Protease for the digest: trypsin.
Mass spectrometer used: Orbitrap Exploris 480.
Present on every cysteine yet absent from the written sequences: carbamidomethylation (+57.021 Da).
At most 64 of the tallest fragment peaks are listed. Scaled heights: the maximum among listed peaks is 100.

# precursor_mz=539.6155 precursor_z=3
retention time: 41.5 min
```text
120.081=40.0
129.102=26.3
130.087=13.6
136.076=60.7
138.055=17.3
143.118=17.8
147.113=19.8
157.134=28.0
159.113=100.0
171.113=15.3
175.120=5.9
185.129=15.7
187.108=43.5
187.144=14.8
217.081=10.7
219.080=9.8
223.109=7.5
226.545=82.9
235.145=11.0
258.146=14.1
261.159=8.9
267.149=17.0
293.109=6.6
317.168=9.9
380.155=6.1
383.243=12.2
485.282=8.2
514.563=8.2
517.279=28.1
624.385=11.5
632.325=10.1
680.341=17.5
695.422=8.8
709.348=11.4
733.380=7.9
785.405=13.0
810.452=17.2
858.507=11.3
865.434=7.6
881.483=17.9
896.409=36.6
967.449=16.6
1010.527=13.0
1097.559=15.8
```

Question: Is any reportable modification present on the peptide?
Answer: None.

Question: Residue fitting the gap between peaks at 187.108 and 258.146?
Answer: Delta = 71.038; match: alanine (A) (residue mass 71.037).

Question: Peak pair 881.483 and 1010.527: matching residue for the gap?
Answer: Peak-to-peak difference 129.044; matches glutamate (E), residue mass 129.043.

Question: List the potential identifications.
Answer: SVAVYSEADAGALHVK (99%)

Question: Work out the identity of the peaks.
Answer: 129.10 [y1-H2O], 130.09 [y1-NH3], 136.08 [immonium Y], 143.12 [VA-CO internal], 147.11 [y1], 157.13 [AL-CO internal], 159.11 [a2], 171.11 [VA internal], 185.13 [AL internal], 187.11 [b2], 217.08 [SE internal], 258.15 [b3], 383.24 [y3], 624.39 [y6], 680.34 [y13²⁺], 695.42 [y7], 810.45 [y8], 881.48 [y9], 1010.53 [y10], 1097.56 [y11]

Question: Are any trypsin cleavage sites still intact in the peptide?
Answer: None.

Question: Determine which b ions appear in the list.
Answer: b2 and b3.

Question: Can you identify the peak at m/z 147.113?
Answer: What appears at m/z 147.113 is y1, namely the last residue (K), charge 1+.